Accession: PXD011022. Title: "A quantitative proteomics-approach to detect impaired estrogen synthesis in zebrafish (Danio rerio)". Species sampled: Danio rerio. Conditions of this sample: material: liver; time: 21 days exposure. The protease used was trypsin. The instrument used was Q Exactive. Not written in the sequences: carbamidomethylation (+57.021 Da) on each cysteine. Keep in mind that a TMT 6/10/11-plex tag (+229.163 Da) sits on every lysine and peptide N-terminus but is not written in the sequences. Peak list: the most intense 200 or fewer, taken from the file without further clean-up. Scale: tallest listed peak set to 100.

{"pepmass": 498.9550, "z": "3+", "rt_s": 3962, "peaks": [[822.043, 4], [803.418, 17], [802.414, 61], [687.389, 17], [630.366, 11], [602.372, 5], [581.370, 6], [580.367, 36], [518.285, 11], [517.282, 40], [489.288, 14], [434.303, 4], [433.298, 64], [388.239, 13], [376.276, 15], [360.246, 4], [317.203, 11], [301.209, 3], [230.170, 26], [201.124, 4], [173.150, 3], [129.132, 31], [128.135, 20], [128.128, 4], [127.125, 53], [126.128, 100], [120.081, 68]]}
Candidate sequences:
1. SAELGDIFGK (confidence 99%)
Precursor mass error: -4.3 ppm
Backbone bonds with an ion: 9 of 9
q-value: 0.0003
Protein: Protein S100 (icn, Q6XG62)
Protein positions: 40-49
Protein's organism: Danio rerio
Neutral mass: 1493.843 Da
Residues the ladder does not order: none
Explained peaks:
120.081,imm. F
126.128,reporter
127.125,reporter
128.128,reporter
128.135,reporter
129.132,reporter
230.170,intact tag
317.203,b1
360.246,a2
376.276,y1
388.239,b2
433.298,y2
434.303,y2 isotope
489.288,a3
517.282,b3
518.285,b3 isotope
580.367,y3
581.370,y3 isotope
602.372,a4
630.366,b4
687.389,b5
802.414,b6
803.418,b6 isotope